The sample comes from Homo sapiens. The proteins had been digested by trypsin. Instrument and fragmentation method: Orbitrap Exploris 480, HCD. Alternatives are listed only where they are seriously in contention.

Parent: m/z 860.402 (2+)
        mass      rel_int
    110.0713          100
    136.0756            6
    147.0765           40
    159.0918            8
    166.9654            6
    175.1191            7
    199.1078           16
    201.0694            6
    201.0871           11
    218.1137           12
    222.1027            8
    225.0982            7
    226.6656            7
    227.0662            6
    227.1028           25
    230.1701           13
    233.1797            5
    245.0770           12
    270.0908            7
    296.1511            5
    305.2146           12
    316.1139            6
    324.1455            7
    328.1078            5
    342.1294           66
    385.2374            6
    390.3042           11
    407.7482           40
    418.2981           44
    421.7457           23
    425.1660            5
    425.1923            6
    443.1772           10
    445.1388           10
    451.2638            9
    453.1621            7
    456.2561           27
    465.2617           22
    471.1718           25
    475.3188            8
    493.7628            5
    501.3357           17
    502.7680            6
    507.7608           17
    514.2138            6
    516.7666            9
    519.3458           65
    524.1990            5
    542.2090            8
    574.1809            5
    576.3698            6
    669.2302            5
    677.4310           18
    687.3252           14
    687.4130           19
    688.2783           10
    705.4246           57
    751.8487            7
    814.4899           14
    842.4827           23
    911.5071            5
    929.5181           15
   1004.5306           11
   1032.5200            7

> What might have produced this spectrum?
(tmtpro)-LTWHSCPEDEAQ - 0.99

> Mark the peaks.
immonium H at 110.0713 | y(1) at 147.0765 | immonium W at 159.0918 | internal-PE-28 at 199.1078 | internal-CP at 201.0694 | y(2)-17 at 201.0871 | y(2) at 218.1137 | internal-HS at 225.0982 | internal-ED-18 at 227.0662 | internal-PE at 227.1028 | internal-ED at 245.0770 | internal-WH-28 at 296.1511 | cleaved tag at 305.2146 | internal-DEA at 316.1139 | internal-WH at 324.1455 | internal-HSC at 328.1078 | internal-PED at 342.1294 | a(1) at 390.3042 | b(1) at 418.2981 | internal-TWH at 425.1923 | internal-CPED at 445.1388 | internal-PEDE at 471.1718 | b(2)-18 at 501.3357 | b(6)-18^2+ at 507.7608 | b(6)^2+ at 516.7666 | b(2) at 519.3458 | internal-PEDEA at 542.2090 | a(3) at 677.4310 | b(9)^2+ at 687.3252 | b(3)-18 at 687.4130 | y(6) at 688.2783 | b(3) at 705.4246 | b(10)^2+ at 751.8487 | a(4) at 814.4899 | b(4) at 842.4827 | b(5)-18 at 911.5071 | b(5) at 929.5181 | a(6) at 1004.5306 | b(6) at 1032.5200

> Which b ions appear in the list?
b1, b2, b3, b4, b5, b6, b9 and b10.

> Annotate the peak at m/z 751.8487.
What appears at m/z 751.8487 is b(10)^2+, namely the first 10 residues (LTWHSCPEDE), charge 2+.

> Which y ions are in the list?
y1, y2 and y6.